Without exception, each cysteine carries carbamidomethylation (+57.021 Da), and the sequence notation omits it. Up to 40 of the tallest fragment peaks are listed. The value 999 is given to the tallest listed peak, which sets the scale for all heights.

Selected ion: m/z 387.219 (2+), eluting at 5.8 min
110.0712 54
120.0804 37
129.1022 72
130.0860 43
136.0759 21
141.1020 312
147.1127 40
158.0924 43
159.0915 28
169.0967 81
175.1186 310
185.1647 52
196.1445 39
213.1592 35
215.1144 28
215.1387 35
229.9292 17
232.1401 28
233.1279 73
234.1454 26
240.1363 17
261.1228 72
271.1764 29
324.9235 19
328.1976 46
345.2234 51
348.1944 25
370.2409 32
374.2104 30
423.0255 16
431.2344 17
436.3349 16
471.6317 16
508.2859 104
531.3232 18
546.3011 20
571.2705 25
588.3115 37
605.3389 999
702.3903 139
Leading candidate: APPYLGR (99%)
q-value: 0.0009
Annotated peaks: y1 (175.1186), y2 (232.1401), y3 (345.2234), y4 (508.2859), y5 (605.3389), y6 (702.3903), b2 (169.0967), y1-NH3 (158.0924), y2-NH3 (215.1144), y3-NH3 (328.1976), y5-NH3 (588.3115), a2 (141.1020), internal PY-CO (233.1279), internal PY (261.1228), imm. Y (136.0759)

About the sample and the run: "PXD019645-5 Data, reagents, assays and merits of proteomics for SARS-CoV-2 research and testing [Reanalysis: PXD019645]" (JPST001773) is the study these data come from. Protein cleavage by trypsin. The instrument used was Orbitrap Fusion Lumos.